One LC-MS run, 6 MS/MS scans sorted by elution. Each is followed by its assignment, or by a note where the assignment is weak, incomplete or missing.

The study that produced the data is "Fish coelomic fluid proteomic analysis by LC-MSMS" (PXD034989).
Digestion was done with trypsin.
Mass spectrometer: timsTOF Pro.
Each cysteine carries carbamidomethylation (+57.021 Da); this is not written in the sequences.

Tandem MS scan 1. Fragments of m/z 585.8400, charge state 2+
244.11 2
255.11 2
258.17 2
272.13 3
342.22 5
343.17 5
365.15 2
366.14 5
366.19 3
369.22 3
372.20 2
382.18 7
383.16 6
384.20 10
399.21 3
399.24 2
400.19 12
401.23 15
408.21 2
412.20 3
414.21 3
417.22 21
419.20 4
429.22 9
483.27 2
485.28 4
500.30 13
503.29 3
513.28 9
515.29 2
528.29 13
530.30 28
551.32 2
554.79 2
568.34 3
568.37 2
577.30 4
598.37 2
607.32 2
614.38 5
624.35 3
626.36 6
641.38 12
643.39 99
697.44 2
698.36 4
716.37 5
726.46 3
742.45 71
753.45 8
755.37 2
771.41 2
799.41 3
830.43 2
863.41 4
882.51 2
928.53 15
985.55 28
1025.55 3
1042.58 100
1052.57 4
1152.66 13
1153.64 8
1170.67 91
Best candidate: KGGWVLIQNR, 99%
Error: -1.3 ppm | Intensity explained: 79% | Measured neutral mass: 1169.665 Da | Stretches of unproven order: N9-R10
Peak annotations: int(GW) 244.11 | y2-NH3 272.13 | int(GWV) 343.17 | y3-H2O 399.21 | int(WVL) 399.24 | y3-NH3 400.19 | a4 401.23 | b4-NH3 412.20 | y3 417.22 | b4 429.22 | a5 500.30 | y4-NH3 513.28 | b5 528.29 | y4 530.30 | b6-NH3 624.35 | y5-NH3 626.36 | b6 641.38 | y5 643.39 | y6 742.45 | b8 882.51 | y7 928.53 | y8 985.55 | y9-NH3 1025.55 | y9 1042.58 | p 1170.67

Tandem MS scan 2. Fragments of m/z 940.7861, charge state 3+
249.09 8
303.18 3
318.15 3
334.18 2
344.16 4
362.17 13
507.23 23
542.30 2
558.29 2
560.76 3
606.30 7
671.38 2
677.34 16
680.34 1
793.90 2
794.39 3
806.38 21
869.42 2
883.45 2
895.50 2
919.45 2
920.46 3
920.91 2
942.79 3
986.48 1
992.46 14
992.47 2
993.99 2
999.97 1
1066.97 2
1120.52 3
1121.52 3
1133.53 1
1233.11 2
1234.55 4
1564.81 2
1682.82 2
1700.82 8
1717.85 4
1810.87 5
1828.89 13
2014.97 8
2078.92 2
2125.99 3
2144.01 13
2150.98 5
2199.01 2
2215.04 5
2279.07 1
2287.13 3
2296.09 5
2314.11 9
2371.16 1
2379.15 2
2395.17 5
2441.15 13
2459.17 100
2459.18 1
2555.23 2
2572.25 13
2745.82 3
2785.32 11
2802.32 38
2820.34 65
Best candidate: M(ox)TLPVIATHYLDNTNQWEAVGM(ox)QR, 99%
Error: -0.2 ppm | Intensity explained: 61% | Measured neutral mass: 2819.336 Da | Stretches of unproven order: M1-T2, P4-V5, T8-H9, Y10-T14, Q23-R24
Peak annotations: b2 249.09 | y2 303.18 | a3 334.18 | b3-H2O 344.16 | b3 362.17 | y4 507.23 | y5-CH4SO 542.30 | b5 558.29 | y9^2+ 560.76 | y5 606.30 | b6 671.38 | y6 677.34 | b14^2+ 793.90 | y7 806.38 | p-CH4SO^3+ 919.45 | y15^2+ 920.91 | y8 992.46 | y18-NH3^2+ 1066.97 | y9 1120.52 | y9 isotope 1121.52 | y10 1234.55 | b15-H2O 1682.82 | b15 1700.82 | b16-H2O 1810.87 | b16 1828.89 | b17 2014.97 | y17 2078.92 | b18-H2O 2125.99 | b18 2144.01 | b19 2215.04 | b20-H2O 2296.09 | b20 2314.11 | b21 2371.16 | y21-CH4SO 2395.17 | y21-H2O 2441.15 | y21 2459.18 | y22-NH3 2555.23 | y22 2572.25 | p 2820.34

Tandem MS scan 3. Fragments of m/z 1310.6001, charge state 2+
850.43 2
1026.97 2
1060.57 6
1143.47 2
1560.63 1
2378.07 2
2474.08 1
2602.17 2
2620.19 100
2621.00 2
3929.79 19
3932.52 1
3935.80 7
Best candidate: LEYYGCELDGCSLPLGM(ox)ESGLIK, 60%
Measured neutral mass: 2619.186 Da
Peak annotations: y8 850.43 | y10 1060.57 | b9 1143.47 | b13 1560.63 | y21 2378.07 | b22 2474.08 | p 2620.19

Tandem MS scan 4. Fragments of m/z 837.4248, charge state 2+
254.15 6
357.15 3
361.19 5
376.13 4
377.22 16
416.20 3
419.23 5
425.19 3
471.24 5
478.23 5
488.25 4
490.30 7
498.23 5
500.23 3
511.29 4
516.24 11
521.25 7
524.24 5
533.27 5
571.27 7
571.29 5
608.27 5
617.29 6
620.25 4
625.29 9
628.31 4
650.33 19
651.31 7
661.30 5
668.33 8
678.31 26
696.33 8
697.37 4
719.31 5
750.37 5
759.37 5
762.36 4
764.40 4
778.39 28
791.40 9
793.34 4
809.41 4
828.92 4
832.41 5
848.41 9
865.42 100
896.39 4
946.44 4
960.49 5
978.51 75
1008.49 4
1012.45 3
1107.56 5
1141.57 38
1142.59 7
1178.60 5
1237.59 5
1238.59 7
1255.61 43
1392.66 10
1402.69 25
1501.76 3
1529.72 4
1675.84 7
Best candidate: ATVFNYLSQCIMVK, 99%
Error: +2.0 ppm | Intensity explained: 73% | Measured neutral mass: 1672.835 Da | Stretches of unproven order: A1-T2, M12-K14
Peak annotations: b3-H2O 254.15 | int(VFN) 361.19 | int(SQC) 376.13 | y3 377.22 | b4 419.23 | int(NYLS) 478.23 | y4 490.30 | b5-NH3 516.24 | b5 533.27 | y9^2+ 571.29 | y10^2+ 628.31 | y5 650.33 | a6 668.33 | b6-H2O 678.31 | b6 696.33 | y6 778.39 | b7-H2O 791.40 | b7 809.41 | y7-NH3 848.41 | y7 865.42 | y8-H2O 960.49 | y8 978.51 | y9 1141.57 | y10-H2O 1237.59 | y10-NH3 1238.59 | y10 1255.61 | y11 1402.69 | y12 1501.76

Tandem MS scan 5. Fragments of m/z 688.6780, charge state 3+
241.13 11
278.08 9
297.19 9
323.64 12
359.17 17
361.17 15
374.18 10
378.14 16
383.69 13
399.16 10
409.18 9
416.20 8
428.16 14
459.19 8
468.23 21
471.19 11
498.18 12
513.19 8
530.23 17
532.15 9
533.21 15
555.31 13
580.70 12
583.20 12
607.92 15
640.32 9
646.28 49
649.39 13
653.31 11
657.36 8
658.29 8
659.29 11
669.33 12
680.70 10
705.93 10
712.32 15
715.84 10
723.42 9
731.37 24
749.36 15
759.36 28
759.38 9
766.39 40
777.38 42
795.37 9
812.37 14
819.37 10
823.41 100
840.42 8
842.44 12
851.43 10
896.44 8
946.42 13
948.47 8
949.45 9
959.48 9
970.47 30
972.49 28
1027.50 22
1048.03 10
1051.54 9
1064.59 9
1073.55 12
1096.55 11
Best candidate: ISSM(ox)QTIFLGFGPNFNFK, 90%
Error: -3.1 ppm | Intensity explained: 36% | Measured neutral mass: 2063.012 Da | Stretches of unproven order: I1-I7, F8-L9, N14-K18
Peak annotations: int(PNF) 359.17 | b6-H2O 646.28 | y5 669.33 | y6-NH3 749.36 | b7-H2O 759.36 | y6 766.39 | b7 777.38 | y7 823.41 | y8 970.47 | y9 1027.50

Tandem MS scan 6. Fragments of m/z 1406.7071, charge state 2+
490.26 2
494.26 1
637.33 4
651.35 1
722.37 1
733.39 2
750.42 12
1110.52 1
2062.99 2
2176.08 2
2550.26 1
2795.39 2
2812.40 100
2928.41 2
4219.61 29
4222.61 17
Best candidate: YVNIFLPGNDEILTLCEVEVFAEK, 90%
Error: -1.6 ppm | Intensity explained: 71% | Measured neutral mass: 2811.400 Da | Stretches of unproven order: Y1-V2, N3-I4, P7-L15, C16-V18, E19-V20, F21-K24
Peak annotations: b4 490.26 | y4 494.26 | b5 637.33 | y6 722.37 | b6-NH3 733.39 | b6 750.42 | y9 1110.52 | y18 2062.99 | y19 2176.08 | y22 2550.26 | p 2812.40